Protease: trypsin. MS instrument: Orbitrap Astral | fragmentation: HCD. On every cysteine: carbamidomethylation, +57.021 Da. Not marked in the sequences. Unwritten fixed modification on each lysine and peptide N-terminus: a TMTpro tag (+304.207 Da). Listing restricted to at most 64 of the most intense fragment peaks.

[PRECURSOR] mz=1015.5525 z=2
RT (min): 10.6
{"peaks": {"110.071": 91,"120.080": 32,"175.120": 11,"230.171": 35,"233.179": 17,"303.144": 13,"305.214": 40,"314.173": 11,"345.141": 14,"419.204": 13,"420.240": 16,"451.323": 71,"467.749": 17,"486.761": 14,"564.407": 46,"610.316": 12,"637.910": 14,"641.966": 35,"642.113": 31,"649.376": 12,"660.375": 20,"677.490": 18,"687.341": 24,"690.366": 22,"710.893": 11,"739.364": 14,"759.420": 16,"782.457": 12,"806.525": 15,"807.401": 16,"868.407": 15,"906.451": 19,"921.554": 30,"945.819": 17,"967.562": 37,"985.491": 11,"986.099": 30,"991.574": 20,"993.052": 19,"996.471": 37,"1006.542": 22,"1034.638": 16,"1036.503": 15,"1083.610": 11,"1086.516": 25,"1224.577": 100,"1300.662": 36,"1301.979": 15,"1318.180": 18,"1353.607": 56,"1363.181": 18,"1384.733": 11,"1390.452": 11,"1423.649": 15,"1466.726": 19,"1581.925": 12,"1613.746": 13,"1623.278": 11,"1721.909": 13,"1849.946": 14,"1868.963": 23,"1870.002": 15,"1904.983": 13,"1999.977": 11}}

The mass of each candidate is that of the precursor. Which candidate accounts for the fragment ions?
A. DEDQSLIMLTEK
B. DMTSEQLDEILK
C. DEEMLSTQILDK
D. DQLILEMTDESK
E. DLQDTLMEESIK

The answer is DMTSEQLDEILK, option B. How many b and y ions does each candidate match? 2 for A, 13 for B, 2 for C, 2 for D and 4 for E.

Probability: 99%
Marked peaks:
451.323  y1+
564.407  y2+
677.490  y3+
806.525  y4+
921.554  y5+
1034.638  y6+
420.240  b1+
739.364  b4+
868.407  b5+
996.471  b6+
1224.577  b8+
1353.607  b9+
1466.726  b10+
1006.542  precursor-H2O++
345.141  int(SEQ)
305.214  whole tag